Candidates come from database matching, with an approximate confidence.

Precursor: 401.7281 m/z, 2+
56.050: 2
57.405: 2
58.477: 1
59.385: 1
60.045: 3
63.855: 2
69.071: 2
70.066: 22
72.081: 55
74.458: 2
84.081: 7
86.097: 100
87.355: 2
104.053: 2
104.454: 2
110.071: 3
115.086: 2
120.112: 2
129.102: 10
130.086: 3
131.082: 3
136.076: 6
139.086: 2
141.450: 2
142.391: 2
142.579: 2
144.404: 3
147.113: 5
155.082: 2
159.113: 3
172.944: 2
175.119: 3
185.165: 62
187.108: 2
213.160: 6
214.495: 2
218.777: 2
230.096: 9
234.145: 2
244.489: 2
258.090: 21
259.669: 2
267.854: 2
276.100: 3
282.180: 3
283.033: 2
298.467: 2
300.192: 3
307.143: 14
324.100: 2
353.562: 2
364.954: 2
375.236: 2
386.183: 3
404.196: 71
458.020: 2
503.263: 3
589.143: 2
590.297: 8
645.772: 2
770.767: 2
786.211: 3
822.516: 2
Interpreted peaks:
| m/z | ion |
|---|---|
| 147.113 | y1 +K |
| 307.143 | y2 +C(cam) |
| 404.196 | y3 +P |
| 503.263 | y4 +V |
| 590.297 | y5 +S |
| 213.160 | b2 +VI |
| 300.192 | b3 +S |
| 129.102 | y1-H2O |
| 130.086 | y1-NH3 |
| 386.183 | y3-H2O |
| 282.180 | b3-H2O |
| 185.165 | a2 |
| 159.113 | internal SV-CO |
| 187.108 | internal SV |
| 230.096 | internal PC(cam)-CO |
| 258.090 | internal PC(cam) |
| 60.045 | S immonium |
| 70.066 | P immonium |
| 72.081 | V immonium |
| 84.081 | K-NH3 immonium |
| 86.097 | L/I immonium |
Top hit: VISVPC(cam)K (firm)
Molecular formula: C35H63N9O10S; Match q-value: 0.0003; Source protein: Methanethiol oxidase (SELENBP1, A0A671U4P3); Position in protein: 273-279; Measured neutral mass: 801.442 Da

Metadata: The sample analysed here came from Sparus aurata. Label-free shotgun proteomics of gilthead seabream liver to characterise the hepatic stress response. Three separate trials (overcrowding, repeated net handling with air exposure, and hypoxia) each compared a control group with a challenged group in triplicate tanks, with two fish sampled per tank. Proteins were cut into peptides with trypsin. Mass spectrometer used: Q Exactive.